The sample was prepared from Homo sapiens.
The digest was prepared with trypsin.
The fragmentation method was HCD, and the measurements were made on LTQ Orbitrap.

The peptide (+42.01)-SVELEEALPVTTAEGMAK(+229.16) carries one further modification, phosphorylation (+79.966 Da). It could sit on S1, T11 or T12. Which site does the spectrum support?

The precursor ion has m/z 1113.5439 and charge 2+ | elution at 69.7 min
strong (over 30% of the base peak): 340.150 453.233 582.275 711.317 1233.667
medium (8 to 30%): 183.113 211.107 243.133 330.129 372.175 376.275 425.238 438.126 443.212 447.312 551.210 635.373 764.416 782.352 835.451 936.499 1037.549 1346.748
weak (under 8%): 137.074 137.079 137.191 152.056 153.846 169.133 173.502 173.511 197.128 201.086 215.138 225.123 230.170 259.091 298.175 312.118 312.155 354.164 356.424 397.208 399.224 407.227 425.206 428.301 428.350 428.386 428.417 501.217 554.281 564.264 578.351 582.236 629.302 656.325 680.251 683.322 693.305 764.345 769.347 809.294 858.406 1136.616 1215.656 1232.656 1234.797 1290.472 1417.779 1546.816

Modified at S1: (+42.01)-S(+79.97)VELEEALPVTTAEGMAK(+229.16). Placement on S1 fits b3 at 438.126, y8 at 1037.549 and y10 at 1233.667; placement on T11 does not. A modification at S1 accounts for b3 at 438.126, y8 at 1037.549 and y10 at 1233.667, whereas one at T12 does not.

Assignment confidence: confident, 99%
Labelled peaks:
internal-PV-CO	169.133
internal-PV	197.128
internal-EA	201.086
b2-H3PO4	211.107
internal-EL-CO	215.138
internal-EL-H2O	225.123
tag ion	230.170
internal-EL	243.133
internal-EE	259.091
internal-PVT	298.175
internal-EEA-H2O	312.118
internal-EEA	330.129
b3-H3PO4	340.150
internal-ELE-H2O	354.164
internal-ELE	372.175
y1	376.275
internal-PVTT	399.224
b3	438.126
internal-LEEA	443.212
y2	447.312
b4-H3PO4	453.233
internal-ELEE	501.217
b4	551.210
y3	578.351
b5-H3PO4	582.275
y4	635.373
b5	680.251
b6-H3PO4	711.317
y5	764.416
b7-H3PO4	782.352
b6	809.294
y6	835.451
y7	936.499
y8	1037.549
y9	1136.616
y10-H2O	1215.656
y10	1233.667
y11	1346.748
y12	1417.779